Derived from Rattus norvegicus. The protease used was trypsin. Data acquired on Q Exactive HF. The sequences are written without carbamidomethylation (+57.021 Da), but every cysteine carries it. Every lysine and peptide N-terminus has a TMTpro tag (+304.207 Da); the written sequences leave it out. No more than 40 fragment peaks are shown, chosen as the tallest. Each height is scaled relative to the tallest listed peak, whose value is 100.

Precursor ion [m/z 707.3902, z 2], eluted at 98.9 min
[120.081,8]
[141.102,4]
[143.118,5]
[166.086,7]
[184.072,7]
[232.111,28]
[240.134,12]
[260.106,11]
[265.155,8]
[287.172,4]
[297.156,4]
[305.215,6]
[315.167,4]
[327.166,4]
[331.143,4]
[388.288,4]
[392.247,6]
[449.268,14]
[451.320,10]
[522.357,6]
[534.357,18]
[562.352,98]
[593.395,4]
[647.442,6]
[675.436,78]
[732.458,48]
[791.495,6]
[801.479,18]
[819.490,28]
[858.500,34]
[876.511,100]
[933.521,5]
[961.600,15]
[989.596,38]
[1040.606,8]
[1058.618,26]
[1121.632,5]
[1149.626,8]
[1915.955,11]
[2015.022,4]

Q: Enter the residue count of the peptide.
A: 11 residues.

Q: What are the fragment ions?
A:
166.086 → y(1)
265.155 → y(2)
392.247 → b(1)
449.268 → b(2)
562.352 → b(3)
675.436 → b(4)
732.458 → b(5)
819.490 → b(6)
876.511 → b(7)
989.596 → b(8)
1149.626 → b(9)
801.479 → b(6)-H2O
858.500 → b(7)-H2O
534.357 → a(3)
647.442 → a(4)
791.495 → a(6)
961.600 → a(8)
1121.632 → a(9)
232.111 → CV-CO internal
260.106 → CV internal
315.167 → IGSG internal
331.143 → GLC internal
120.081 → immonium F
305.215 → whole tag

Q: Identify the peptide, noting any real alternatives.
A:
1. SGIIGSGLCVF (0.99)